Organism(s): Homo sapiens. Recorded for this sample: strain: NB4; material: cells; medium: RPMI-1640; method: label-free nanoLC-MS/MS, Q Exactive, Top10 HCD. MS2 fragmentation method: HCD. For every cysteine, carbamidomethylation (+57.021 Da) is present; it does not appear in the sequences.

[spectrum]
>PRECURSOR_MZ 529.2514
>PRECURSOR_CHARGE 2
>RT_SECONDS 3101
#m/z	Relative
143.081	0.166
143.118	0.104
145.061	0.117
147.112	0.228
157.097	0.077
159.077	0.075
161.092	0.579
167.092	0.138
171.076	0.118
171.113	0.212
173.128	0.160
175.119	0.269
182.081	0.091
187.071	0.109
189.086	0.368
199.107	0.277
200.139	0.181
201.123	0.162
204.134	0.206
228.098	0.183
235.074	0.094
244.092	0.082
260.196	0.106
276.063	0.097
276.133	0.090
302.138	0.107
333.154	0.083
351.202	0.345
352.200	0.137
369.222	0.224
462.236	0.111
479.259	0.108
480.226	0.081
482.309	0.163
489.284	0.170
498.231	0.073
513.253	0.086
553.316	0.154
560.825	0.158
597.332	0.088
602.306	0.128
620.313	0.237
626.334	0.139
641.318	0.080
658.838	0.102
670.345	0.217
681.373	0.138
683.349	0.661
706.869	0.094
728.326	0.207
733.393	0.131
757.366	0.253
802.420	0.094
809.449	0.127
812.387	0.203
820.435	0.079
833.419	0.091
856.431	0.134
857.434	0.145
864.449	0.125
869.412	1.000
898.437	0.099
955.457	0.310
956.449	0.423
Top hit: TSGEGFQFGK, 0.99
Modified residues: none
Calculated monoisotopic mass: 1056.4876 Da
Explained intensity: 46%
What each peak is: 147.112 -> y1, 204.134 -> y2, 351.202 -> y3, 479.259 -> y4, 626.334 -> y5, 683.349 -> y6, 812.387 -> y7, 869.412 -> y8, 956.449 -> y9, 189.086 -> b2, 462.236 -> y4-NH3, 171.076 -> b2-H2O, 228.098 -> b3-H2O, 161.092 -> a2, 145.061 -> SG internal, 159.077 -> GE-CO internal, 187.071 -> GE internal, 244.092 -> GEG internal, 276.133 -> FQ internal, 333.154 -> GFQ internal, 480.226 -> GFQF internal